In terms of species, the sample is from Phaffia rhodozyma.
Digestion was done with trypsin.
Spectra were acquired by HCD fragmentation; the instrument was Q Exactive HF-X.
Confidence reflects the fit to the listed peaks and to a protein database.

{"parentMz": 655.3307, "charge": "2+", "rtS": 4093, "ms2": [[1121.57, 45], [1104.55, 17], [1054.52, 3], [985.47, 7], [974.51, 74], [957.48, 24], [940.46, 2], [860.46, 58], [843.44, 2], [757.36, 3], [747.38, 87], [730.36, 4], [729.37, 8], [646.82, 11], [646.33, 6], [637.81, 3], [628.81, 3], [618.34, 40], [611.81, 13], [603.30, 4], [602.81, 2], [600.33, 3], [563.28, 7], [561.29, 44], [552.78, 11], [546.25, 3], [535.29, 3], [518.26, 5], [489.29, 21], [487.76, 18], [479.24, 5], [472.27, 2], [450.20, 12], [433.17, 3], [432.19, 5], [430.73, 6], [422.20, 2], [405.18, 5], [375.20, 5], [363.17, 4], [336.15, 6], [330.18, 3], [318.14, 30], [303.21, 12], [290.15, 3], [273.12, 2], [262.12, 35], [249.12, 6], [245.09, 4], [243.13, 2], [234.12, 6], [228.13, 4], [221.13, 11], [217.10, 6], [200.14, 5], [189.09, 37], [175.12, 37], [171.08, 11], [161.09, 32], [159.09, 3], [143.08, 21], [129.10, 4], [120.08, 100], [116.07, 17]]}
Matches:
* STFNLEEWKR (99%)
PTMs: none
Calculated mass: 1308.6463 Da
Precursor error: +0.5 ppm
Share of listed intensity explained: 91%
Bond coverage: 9 of 9
Organism: Phaffia rhodozyma
Precursor neutral mass: 1308.647 Da
Matched peaks:
175.12 y1
303.21 y2
489.29 y3
618.34 y4
747.38 y5
860.46 y6
430.73 y6^2+
974.51 y7
487.76 y7^2+
1121.57 y8
561.29 y8^2+
611.81 y9^2+
189.09 b2
336.15 b3
450.20 b4
563.28 b5
472.27 y3-NH3
600.33 y4-H2O
729.37 y5-H2O
730.36 y5-NH3
843.44 y6-NH3
957.48 y7-NH3
479.24 y7-NH3^2+
1104.55 y8-NH3
552.78 y8-NH3^2+
602.81 y9-H2O^2+
603.30 y9-NH3^2+
171.08 b2-H2O
318.14 b3-H2O
432.19 b4-H2O
433.17 b4-NH3
546.25 b5-NH3
161.09 a2
422.20 a4
535.29 a5
646.33 precursor-H2O^2+
646.82 precursor-NH3^2+
200.14 internal NL-CO
221.13 internal TF-CO
228.13 internal NL
234.12 internal FN-CO
243.13 internal LE
249.12 internal TF
262.12 internal FN
363.17 internal TFN
375.20 internal FNL
120.08 immonium F
159.09 immonium W